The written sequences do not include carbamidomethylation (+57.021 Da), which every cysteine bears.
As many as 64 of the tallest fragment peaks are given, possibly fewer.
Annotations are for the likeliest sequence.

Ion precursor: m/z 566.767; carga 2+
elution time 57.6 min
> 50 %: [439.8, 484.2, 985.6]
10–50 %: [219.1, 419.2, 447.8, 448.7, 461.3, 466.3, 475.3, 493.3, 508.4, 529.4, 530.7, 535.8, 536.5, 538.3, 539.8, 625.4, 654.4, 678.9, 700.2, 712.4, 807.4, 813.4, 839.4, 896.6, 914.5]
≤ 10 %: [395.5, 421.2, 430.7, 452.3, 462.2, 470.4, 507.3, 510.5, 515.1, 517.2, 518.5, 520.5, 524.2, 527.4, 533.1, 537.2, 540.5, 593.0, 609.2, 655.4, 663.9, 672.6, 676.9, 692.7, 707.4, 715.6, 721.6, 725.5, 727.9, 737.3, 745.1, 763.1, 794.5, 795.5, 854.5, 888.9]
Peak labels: 219.1 [y2 +AE], 421.2 [y4 +TT], 508.4 [y5 +S], 625.4 [b5], 712.4 [b6 +S], 813.4 [b7 +T], 914.5 [b8 +T], 985.6 [b9 +A], 493.3 [b9++], 461.3 [b4-NH3]
Sequences that fit:
  RGYTFSTTAE (0.99)
Elemental formula: C49H73N13O18
Theoretical neutral mass: 1131.5197 Da
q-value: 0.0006
Protein match: Actin (act1, P10989)
Position in protein: 196-205
Species: Schizosaccharomyces pombe
Order taken from the database: R1-F5

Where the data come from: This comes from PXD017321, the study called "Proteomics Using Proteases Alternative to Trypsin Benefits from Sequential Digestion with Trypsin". Taxonomy: Schizosaccharomyces pombe OY26. Experimental condition: strain: oy26; material: whole cell lysate; extract: in-gel digest with GluC. The proteins were cleaved with Glu-C. For these measurements the instrument was LTQ Orbitrap Elite and fragmentation was done by CID. Fragments were measured at unit resolution, so match them within 0.5 m/z.